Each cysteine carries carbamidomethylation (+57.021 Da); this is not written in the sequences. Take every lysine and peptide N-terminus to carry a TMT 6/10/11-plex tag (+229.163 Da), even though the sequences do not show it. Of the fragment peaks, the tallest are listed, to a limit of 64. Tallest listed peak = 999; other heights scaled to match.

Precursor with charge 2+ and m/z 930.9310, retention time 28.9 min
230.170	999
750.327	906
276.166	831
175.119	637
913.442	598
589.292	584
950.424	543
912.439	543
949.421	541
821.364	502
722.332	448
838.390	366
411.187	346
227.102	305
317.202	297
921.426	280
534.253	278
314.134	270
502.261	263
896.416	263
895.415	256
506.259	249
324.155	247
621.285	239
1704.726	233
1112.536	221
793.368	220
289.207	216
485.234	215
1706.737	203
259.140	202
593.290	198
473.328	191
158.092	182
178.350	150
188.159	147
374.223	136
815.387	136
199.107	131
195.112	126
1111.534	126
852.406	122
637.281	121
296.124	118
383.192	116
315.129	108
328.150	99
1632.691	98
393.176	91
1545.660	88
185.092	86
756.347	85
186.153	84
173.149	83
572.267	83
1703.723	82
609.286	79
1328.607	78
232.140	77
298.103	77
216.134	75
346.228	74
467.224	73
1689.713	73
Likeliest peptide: SGCSEAQPPESPETR
P(correct): 99%
Mods: only the fixed ones | Calculated monoisotopic mass: 1859.8522 Da | Matched intensity: 81% | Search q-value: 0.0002 | Order not shown by the fragments: P9-E10, P12-E13
Peak assignments: 158.092 y1-NH3 | 175.119 y1 | 185.092 internal-SP | 195.112 internal-PP | 199.107 internal-PE-CO | 227.102 internal-PE | 230.170 cleaved tag | 259.140 y2-NH3 | 276.166 y2 | 289.207 a1 | 296.124 internal-PES-H2O | 314.134 internal-PES | 317.202 b1 | 324.155 internal-PPE | 328.150 internal-PET | 346.228 a2 | 374.223 b2 | 411.187 internal-PPES | 485.234 y4-NH3 | 502.261 y4 | 506.259 a3 | 534.253 b3 | 572.267 y5-NH3 | 589.292 y5 | 593.290 a4 | 621.285 b4 | 637.281 internal-PPESPE | 722.332 a5 | 750.327 b5 | 793.368 a6 | 815.387 y7 | 821.364 b6 | 895.415 y8-NH3 | 896.416 y8-NH3 13C | 912.439 y8 | 913.442 y8 13C | 921.426 a7 | 949.421 b7 | 950.424 b7 13C | 1111.534 y10

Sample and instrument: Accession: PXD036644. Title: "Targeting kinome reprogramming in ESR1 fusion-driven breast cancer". Organisms in this study: Homo sapiens and Mus musculus. Sample details: material: patient-derived xenograft tumor; clinical group: ER-positive breast cancer; fraction: 04. The sample was digested using trypsin. Instrument: LTQ Orbitrap, HCD.